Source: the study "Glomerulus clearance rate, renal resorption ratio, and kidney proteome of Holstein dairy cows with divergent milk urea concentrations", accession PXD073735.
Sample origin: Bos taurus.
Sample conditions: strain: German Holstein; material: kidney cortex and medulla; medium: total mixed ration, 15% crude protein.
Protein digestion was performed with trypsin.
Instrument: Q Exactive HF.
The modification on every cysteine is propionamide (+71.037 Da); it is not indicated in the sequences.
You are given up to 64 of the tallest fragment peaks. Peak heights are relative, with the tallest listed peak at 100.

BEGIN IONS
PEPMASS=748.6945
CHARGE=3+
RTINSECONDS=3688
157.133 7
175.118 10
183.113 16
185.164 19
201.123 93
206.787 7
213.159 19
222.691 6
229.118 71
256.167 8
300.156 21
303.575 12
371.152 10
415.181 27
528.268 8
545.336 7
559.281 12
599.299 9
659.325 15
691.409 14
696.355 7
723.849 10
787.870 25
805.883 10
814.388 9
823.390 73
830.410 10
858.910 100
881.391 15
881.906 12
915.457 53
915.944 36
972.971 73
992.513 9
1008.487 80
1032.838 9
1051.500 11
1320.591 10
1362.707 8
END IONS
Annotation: 175.118: y1, 201.123: a2, 229.118: b2, 256.167: internal-LAA, 300.156: b3, 415.181: b4, 528.268: b5, 559.281: y10++, 599.299: b6, 659.325: y12++, 723.849: y13++, 787.870: y14++, 814.388: y15-H2O++, 823.390: y15++, 858.910: y16++, 915.457: y17++, 972.971: y18++, 1008.487: y19++
Top candidate: DLADLAAQEAEREGATEEAVR 0.99
Formula: C91H150N28O38
Precursor mass error: -2.2 ppm
Matched intensity: 73%
Bonds covered: 10 of 20
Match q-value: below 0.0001
Protein: Methylthioribose-1-phosphate isomerase (MRI1, Q2NL31)
Residues: 102-122
Taxon: Bos taurus
Precursor neutral mass: 2243.062 Da
Order not fixed by the main ion series: D1-L2, A10-E11, R12-V20